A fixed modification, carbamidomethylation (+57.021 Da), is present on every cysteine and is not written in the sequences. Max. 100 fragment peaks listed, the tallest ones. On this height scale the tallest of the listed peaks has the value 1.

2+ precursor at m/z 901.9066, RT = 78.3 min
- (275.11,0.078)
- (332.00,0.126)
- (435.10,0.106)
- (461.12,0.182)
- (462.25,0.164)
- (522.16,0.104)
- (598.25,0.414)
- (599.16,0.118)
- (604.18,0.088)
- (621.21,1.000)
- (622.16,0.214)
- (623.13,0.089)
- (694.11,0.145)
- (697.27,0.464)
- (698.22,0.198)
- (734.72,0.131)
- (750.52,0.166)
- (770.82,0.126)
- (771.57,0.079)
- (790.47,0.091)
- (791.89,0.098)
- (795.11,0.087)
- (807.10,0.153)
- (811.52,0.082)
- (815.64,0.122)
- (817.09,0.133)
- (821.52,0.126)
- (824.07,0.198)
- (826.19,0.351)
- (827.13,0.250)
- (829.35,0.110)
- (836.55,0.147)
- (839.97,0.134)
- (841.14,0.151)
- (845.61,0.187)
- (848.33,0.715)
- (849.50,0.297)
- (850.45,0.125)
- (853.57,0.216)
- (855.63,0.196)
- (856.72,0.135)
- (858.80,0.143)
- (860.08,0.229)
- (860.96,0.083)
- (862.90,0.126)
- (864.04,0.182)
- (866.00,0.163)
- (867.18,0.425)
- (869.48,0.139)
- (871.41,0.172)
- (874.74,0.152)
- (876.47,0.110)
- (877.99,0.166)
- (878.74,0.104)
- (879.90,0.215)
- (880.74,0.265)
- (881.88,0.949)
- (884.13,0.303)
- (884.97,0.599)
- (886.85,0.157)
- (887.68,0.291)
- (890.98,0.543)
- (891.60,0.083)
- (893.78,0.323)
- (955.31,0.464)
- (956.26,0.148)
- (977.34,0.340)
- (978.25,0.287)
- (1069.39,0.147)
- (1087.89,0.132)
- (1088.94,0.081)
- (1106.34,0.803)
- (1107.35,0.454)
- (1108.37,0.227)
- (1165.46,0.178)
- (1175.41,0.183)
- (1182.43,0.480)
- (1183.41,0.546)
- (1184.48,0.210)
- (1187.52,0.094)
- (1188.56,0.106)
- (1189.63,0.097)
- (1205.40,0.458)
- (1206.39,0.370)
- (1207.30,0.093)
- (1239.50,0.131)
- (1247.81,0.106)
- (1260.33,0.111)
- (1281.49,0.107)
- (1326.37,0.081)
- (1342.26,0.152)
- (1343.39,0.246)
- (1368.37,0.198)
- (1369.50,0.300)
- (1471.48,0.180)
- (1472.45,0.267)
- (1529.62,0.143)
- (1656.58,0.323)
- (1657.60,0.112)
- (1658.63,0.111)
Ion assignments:
- 275.11: y_2
- 332.00: y_3
- 435.10: b_4
- 461.12: y_4
- 598.25: b_5
- 599.16: b_5 isotope
- 604.18: y_5-NH3
- 621.21: y_5
- 622.16: y_5 isotope
- 697.27: b_6
- 698.22: b_6 isotope
- 826.19: b_7
- 848.33: y_7
- 849.50: y_7 isotope
- 893.78: precursor-NH3++
- 955.31: b_8
- 956.26: b_8 isotope
- 977.34: y_8
- 1069.39: b_9
- 1106.34: y_9
- 1107.35: y_9 isotope
- 1165.46: b_10-NH3
- 1182.43: b_10
- 1205.40: y_10
- 1206.39: y_10 isotope
- 1368.37: y_11
- 1471.48: b_12
- 1656.58: b_14
- 1657.60: b_14 isotope
Candidate peptides:
- GVFMYVEENICEGQK 99%
Theoretical neutral mass: 1801.8015 Da
Precursor mass error: -1.6 ppm
Explained intensity: 42%
Cleavages seen: 11 of 14
Protein: Uncharacterized protein (PMACD_LOCUS6219, A0A821RDE9)
Precursor neutral mass: 1801.799 Da

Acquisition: Material from Pieris rapae rapae was analysed. Recorded for this sample: health: wild-caught adult male. The digestion used trypsin. Recorded with CID fragmentation (instrument: Orbitrap Fusion Lumos). Fragments were measured at unit resolution, so match them within 0.5 m/z.